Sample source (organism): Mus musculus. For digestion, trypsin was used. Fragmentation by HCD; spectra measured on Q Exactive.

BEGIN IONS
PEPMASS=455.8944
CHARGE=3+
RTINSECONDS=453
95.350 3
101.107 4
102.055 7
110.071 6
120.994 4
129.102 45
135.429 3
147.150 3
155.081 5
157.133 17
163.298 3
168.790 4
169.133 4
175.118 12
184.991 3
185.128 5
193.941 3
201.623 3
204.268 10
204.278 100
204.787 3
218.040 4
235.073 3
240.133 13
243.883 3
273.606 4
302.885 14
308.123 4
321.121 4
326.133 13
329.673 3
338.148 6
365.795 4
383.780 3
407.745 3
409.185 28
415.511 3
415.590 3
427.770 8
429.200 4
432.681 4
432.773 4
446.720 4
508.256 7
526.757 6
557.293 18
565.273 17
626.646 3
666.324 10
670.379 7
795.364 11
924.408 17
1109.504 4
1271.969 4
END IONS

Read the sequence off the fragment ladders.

Charge 3+ and m/z 455.8944 put the neutral mass of the precursor at 1364.661 Da.

y ladder from the C-terminus, baseline water + proton = 19.018:
y1 175.118: +156.100 = R
y2 338.148: +163.030 = M(+31.99)
y3 409.185: +71.037 = A
y4 508.256: +99.071 = V
y5 565.273: +57.017 = G
y6 666.324: +101.051 = T
y7 795.364: +129.040 = E
y8 924.408: +129.044 = E
Difference between MH+ and the last y ion: 441.26 = an unresolved gap

These singly charged ions give only part of the sequence: [441.26 Da]EETGVAM[Dioxidation]R.

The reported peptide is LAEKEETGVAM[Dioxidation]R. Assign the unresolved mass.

- LAEK: calculated 441.259, observed 441.26
Total: 1364.661 Da calculated, 1364.661 Da from the precursor.

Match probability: 0.90
Peak identities: [(101.107, "Imm-K"), (102.055, "Imm-E"), (157.133, "a2"), (175.118, "y1"), (185.128, "b2"), (321.121, "y2-NH3"), (338.148, "y2"), (409.185, "y3"), (508.256, "y4"), (526.757, "y9++"), (565.273, "y5"), (666.324, "y6"), (795.364, "y7"), (924.408, "y8")]